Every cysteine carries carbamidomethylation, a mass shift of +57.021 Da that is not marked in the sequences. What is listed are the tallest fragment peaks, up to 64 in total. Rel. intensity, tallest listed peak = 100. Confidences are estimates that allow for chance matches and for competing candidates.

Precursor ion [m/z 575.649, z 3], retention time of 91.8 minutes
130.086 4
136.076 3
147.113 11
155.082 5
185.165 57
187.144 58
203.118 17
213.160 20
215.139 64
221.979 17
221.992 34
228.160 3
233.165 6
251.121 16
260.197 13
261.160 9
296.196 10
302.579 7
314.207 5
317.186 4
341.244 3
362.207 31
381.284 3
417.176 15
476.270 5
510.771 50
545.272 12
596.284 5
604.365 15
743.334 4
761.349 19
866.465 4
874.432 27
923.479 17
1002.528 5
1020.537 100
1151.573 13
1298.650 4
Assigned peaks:
- y1, 147.113
- y2, 260.197
- y4, 476.270
- y5, 604.365
- y7, 866.465
- y8, 923.479
- y9, 1020.537
- y9++, 510.771
- y10, 1151.573
- y11, 1298.650
- b2, 213.160
- b3, 314.207
- y1-NH3, 130.086
- y9-H2O, 1002.528
- b3-H2O, 296.196
- a2, 185.165
- internal PG, 155.082
- internal TL-CO, 187.144
- internal TL, 215.139
- internal LF-CO, 233.165
- internal LF, 261.160
- internal TLF, 362.207
- internal PGFD, 417.176
- internal PGFDK, 545.272
Call: LVTLFMPGFDKSEIK (very high, 99%)
Modifications: none
Calculated monoisotopic mass: 1723.9219 Da
Intensity explained: 76%
Order not fixed by the main ion series: L1-V2, F9-D10, S12-E13

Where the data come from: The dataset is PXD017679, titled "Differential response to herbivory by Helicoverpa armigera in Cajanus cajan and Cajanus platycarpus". Source organism: Cajanus cajan. Experimental condition: material: leaf. Proteins were digested with trypsin. What were the spectra measured on? Q Exactive HF.